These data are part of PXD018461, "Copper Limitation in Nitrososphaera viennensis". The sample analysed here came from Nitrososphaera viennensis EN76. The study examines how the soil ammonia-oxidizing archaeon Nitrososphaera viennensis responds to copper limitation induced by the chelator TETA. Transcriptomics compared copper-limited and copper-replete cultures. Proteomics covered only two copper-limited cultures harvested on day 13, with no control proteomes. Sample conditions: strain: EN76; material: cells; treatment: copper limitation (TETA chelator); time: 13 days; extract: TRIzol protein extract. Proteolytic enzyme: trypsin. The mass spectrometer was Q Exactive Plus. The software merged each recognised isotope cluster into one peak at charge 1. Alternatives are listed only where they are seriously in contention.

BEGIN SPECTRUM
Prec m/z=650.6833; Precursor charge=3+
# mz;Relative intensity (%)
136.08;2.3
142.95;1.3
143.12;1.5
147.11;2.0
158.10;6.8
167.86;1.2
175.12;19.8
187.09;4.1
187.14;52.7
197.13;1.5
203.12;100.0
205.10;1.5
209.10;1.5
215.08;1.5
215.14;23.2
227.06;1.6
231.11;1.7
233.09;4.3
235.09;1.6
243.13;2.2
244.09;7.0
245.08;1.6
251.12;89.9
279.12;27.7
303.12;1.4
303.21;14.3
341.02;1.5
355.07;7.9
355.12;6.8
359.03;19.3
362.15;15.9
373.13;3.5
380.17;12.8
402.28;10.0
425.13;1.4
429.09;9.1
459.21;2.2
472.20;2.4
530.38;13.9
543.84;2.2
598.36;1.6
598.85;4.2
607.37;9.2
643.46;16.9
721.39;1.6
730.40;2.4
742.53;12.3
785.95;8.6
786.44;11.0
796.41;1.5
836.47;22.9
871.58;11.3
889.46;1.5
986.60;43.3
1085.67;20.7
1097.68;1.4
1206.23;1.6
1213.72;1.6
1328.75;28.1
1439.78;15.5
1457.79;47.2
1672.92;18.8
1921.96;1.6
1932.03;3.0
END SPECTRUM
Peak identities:
ion	m/z
y1	175.12
y2	303.21
y3	402.28
y4	530.38
y5	643.46
y6	742.53
y7	871.58
y8	986.60
y9	1085.67
y10	1213.72
y10++	607.37
y11	1328.75
y12	1457.79
y13++	785.95
y14++	836.47
b2	279.12
b3	380.17
y10-H2O++	598.36
y10-NH3++	598.85
y12-H2O	1439.78
b3-H2O	362.15
a2	251.12
internal TI-CO	187.14
internal TI-H2O	197.13
internal MT-CO	205.10
internal MT-H2O	215.08
internal TI	215.14
internal ED-H2O	227.06
internal MT	233.09
internal IE	243.13
internal DQ	244.09
internal ED	245.08
internal EDQ-H2O	355.12
internal EDQ	373.13
y13++ isotope	786.44
Top hit: FMTIEDQVDEVLKVKR
Assignment confidence: confident, 99%
Competing matches: n/a
Mods: none; Theoretical neutral mass: 1949.0292 Da; Matched intensity: 73%; Neutral mass: 1949.028 Da